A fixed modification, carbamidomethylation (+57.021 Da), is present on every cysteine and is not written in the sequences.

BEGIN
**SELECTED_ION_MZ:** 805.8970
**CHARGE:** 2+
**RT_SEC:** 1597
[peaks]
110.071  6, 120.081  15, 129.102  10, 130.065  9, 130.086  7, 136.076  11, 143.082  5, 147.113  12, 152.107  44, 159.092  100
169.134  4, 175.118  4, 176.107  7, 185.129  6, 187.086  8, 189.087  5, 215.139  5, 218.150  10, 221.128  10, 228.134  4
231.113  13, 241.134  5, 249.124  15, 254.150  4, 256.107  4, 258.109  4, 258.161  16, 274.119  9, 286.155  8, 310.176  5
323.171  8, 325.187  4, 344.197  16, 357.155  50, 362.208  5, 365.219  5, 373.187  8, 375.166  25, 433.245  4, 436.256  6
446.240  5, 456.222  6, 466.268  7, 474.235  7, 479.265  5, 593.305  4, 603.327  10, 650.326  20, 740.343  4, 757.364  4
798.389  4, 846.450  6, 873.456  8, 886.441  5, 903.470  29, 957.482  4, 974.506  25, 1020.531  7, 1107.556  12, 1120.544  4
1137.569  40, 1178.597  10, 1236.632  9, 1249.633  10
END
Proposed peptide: TSWVYAGK[Crotonyl]GNNFAK
Match confidence: 0.90
Lower-ranked matches: none in contention
Molecular formula: C75H107N19O21; Calculated mass: 1609.7889 Da; Intensity explained: 64%; Bond coverage: 12 of 13; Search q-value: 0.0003; Protein match: dTDP-4-dehydrorhamnose reductase (rfbD, P37760); Residues: 151-164; Neutral mass: 1609.779 Da; Order not fixed by the main ion series: T1-S2
Peak assignments: immonium F at 120.081 | y1-H2O at 129.102 | y1-NH3 at 130.086 | immonium Y at 136.076 | y1 at 147.113 | immonium W at 159.092 | b2 at 189.087 | y2 at 218.150 | internal-GK[Crotonyl] at 254.150 | internal-SW-H2O at 256.107 | internal-WV-CO at 258.161 | internal-SW at 274.119 | internal-WV at 286.155 | internal-AGK[Crotonyl] at 325.187 | b3-H2O at 357.155 | y3 at 365.219 | internal-SWV at 373.187 | b3 at 375.166 | a4 at 446.240 | b4-H2O at 456.222 | b4 at 474.235 | y4 at 479.265 | y5 at 593.305 | y6 at 650.326 | y7 at 846.450 | y8-NH3 at 886.441 | y8 at 903.470 | y9-NH3 at 957.482 | y9 at 974.506 | y10-NH3 at 1120.544 | y10 at 1137.569 | y11 at 1236.632

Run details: The sample was prepared from Escherichia coli. Recorded for this sample: material: whole-cell protein; genotype: wild type; extract: crotonyl-lysine peptide enrichment. Protease: trypsin. Instrument: Q Exactive (fragmentation by HCD).